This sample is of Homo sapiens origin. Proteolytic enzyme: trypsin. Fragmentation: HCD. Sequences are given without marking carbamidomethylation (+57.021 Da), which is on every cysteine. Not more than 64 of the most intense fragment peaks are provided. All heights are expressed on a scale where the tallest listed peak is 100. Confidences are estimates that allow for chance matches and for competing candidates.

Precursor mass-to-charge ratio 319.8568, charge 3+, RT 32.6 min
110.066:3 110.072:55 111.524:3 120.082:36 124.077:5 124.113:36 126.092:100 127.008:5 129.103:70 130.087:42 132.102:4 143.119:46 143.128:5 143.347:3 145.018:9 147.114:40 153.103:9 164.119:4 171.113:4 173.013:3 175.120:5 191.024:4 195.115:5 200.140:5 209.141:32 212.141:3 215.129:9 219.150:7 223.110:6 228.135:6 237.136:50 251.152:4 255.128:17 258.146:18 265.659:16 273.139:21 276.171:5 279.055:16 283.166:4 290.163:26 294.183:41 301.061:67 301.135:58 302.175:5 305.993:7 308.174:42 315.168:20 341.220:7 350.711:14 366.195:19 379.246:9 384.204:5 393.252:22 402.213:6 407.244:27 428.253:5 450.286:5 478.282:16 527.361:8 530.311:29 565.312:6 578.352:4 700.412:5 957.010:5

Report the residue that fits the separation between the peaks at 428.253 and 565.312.
Gap of 137.059 observed, consistent with residue mass 137.059 for histidine (H).

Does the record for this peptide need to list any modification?
Yes, modified as follows: acetylation on the N-terminus.

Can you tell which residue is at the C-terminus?
That is lysine (K).

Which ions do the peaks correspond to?
110.072: imm(H), 120.082: imm(F), 129.103: y1-H2O, 130.087: y1-NH3, 147.114: y1, 258.146: b2, 265.659: y4 2+, 276.171: y2-H2O, 294.183: y2, 308.174: int(GIH), 315.168: b3, 350.711: y6 2+, 384.204: int(HVF), 393.252: y3, 407.244: int(GIHV), 428.253: b4, 530.311: y4, 565.312: b5, 700.412: y6

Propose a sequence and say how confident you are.
1) [Acetyl]-SKGIHVFK, 0.99

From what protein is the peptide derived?
RalA-binding protein 1 (RALBP1, Q15311), residues 106 to 113.